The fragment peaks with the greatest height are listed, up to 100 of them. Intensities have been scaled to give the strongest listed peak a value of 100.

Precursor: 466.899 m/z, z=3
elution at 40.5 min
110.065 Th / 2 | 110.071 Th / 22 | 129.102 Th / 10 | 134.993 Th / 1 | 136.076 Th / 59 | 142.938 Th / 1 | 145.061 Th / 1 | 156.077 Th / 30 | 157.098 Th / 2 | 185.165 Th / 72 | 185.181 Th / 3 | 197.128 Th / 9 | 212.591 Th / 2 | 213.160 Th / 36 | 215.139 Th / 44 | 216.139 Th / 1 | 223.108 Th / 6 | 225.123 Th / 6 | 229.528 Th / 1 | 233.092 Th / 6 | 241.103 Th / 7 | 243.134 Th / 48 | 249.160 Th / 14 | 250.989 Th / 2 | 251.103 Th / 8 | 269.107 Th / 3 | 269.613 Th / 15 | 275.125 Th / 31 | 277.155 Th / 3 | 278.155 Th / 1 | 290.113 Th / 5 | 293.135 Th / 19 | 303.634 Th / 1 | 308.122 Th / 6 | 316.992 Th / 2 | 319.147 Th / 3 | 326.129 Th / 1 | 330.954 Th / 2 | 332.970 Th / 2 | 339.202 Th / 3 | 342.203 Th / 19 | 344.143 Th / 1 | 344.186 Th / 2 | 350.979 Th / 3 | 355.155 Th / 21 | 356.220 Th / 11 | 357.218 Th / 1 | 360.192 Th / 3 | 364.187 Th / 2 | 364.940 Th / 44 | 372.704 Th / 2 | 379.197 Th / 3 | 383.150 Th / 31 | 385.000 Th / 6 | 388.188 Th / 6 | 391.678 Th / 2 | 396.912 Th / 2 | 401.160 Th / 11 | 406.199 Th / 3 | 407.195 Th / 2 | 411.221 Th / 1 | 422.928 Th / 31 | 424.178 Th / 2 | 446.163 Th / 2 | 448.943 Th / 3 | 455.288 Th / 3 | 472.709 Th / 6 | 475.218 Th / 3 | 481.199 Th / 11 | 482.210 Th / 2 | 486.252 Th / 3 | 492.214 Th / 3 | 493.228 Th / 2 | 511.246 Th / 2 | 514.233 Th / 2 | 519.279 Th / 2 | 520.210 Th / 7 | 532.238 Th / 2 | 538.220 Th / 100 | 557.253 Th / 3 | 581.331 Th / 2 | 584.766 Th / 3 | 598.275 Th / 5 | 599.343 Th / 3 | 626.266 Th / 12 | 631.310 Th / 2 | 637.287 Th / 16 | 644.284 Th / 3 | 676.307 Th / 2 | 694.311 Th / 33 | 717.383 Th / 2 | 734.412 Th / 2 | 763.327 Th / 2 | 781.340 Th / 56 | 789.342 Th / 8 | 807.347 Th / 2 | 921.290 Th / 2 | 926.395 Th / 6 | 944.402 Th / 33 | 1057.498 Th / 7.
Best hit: VLELYSGVGGMHH
Match confidence: 0.99
Close rivals: nothing close
Molecular formula: C62H95N17O18S | Theoretical neutral mass: 1397.6762 Da | Matched intensity: 77% | Protein match: tRNA (cytosine(38)-C(5))-methyltransferase (TRDMT1, O14717)
Peak labels:
imm. H 110.071
int GV-CO 129.102
imm. Y 136.076
int SG 145.061
y1 156.077
int GV 157.098
a2 185.165
y3++ 212.591
b2 213.160
int LE-CO 215.139
int YS-CO 223.108
int LE-H2O 225.123
int YS-H2O 233.092
y4++ 241.103
int LE 243.134
int LY-CO 249.160
int YS 251.103
int MH 269.107
y5++ 269.613
y2-H2O 275.125
int LY 277.155
int YSG-H2O 290.113
y2 293.135
int YSG 308.122
y6++ 319.147
int GMH 326.129
b3 342.203
int LEL 356.220
int LYS 364.187
int GGMH 383.150
int ELY-H2O 388.188
int ELY 406.199
int YSGV 407.195
y3 424.178
b4 455.288
y9++ 472.709
y4 481.199
int ELYS 493.228
int LELY 519.279
y5 538.220
y11-H2O++ 584.766
y6 637.287
y7 694.311
y8-H2O 763.327
y8 781.340
y9-H2O 926.395
y9 944.402
y10 1057.498

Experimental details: The sample originates from Homo sapiens. The technique used to fragment the peptides was HCD.